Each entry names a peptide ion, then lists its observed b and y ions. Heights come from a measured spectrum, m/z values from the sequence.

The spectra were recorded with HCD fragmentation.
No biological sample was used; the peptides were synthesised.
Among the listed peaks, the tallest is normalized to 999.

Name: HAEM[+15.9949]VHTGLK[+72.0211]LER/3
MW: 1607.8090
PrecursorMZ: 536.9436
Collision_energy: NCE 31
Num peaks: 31
105.055 45 b2(2+)
175.119 999 y1
209.103 828 b2
209.126 64 y3(2+)
243.094 40 b4(2+)
309.184 80 y4(2+)
361.158 461 b6(2+)
365.727 28 y5(2+)
394.237 52 y6(2+)
411.682 219 b7(2+)
417.246 304 y3
444.761 119 y7(2+)
485.181 153 b4
496.735 88 b9(2+)
513.291 163 y8(2+)
562.825 33 y9(2+)
584.250 372 b5
596.793 89 b10(2+)
617.362 296 y4
653.335 524 b11(2+)
700.864 113 y11(2+)
717.856 714 b12(2+)
721.309 60 b6
730.446 141 y5
736.382 327 y12(2+)
787.467 832 y6
822.356 8 b7
888.515 897 y7
992.462 13 b9
1025.574 166 y8
1124.642 30 y9

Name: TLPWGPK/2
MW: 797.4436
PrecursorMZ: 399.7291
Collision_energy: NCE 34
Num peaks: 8
147.113 254 y1
215.139 167 b2
244.166 283 y2
292.663 167 y5(2+)
301.187 989 y3
487.266 442 y4
584.319 999 y5
697.403 33 y6

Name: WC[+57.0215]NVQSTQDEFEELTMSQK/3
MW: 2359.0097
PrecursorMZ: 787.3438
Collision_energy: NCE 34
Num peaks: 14
147.113 906 y1
275.171 175 y2
347.117 576 b2
362.203 959 y3
461.160 483 b3
493.244 509 y4
560.229 815 b4
594.292 999 y5
688.287 282 b5
707.376 559 y6
836.418 781 y7
965.461 906 y8
1112.529 586 y9
1356.599 303 y11

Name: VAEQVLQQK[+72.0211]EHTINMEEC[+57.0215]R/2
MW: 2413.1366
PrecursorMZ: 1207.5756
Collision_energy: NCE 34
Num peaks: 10
171.113 214 b2
175.119 219 y1
300.155 227 b3
428.214 999 b4
527.282 450 b5
640.366 175 b6
768.425 83 b7
1096.600 98 b9
1362.701 178 b11
1576.833 81 b13